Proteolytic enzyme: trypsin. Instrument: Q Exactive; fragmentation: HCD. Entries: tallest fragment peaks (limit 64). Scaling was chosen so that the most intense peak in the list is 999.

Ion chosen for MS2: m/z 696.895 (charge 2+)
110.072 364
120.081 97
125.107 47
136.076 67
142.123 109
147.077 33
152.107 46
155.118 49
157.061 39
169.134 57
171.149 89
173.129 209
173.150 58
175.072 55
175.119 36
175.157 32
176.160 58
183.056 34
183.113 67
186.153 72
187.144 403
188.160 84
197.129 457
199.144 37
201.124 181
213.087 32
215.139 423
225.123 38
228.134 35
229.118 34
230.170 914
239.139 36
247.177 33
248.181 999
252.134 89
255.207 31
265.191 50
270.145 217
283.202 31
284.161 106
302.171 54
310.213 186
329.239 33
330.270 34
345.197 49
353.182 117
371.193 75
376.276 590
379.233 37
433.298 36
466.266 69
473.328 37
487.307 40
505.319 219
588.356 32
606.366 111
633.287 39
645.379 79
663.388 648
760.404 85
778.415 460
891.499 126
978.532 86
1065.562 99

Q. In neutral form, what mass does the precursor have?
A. Mass (neutral) 1391.775 Da, computed as (m/z − 1.00728) × 2.

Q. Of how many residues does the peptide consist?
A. A total of 11 residues.

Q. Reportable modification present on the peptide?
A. Modified: yes (a TMT 6/10/11-plex tag on K11).

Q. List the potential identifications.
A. {"LTLSSIDGTEK[+229.1629]": "confident, 99%"}

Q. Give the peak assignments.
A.
147.08  int(SS-CO)
157.06  int(SS-H2O)
173.13  int(LS-CO)
175.07  int(SS)
183.11  int(LS-H2O)
187.14  a2
197.13  b2-H2O
201.12  int(LS)
215.14  b2
229.12  int(ID)
230.17  whole tag
284.16  int(TLS-H2O)
302.17  int(TLS)
310.21  b3-H2O
376.28  y1
487.31  y2-H2O
505.32  y2
588.36  y3-H2O
606.37  y3
645.38  y4-H2O
663.39  y4
760.40  y5-H2O
778.42  y5
891.50  y6
978.53  y7
1065.56  y8

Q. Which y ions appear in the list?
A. y1, y2, y3, y4, y5, y6, y7 and y8.

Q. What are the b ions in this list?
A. b2.

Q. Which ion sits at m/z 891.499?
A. The annotation at m/z 891.499 is y6, which stands for the last 6 residues (IDGTEK), charge 1+.

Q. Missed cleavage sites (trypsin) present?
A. None present.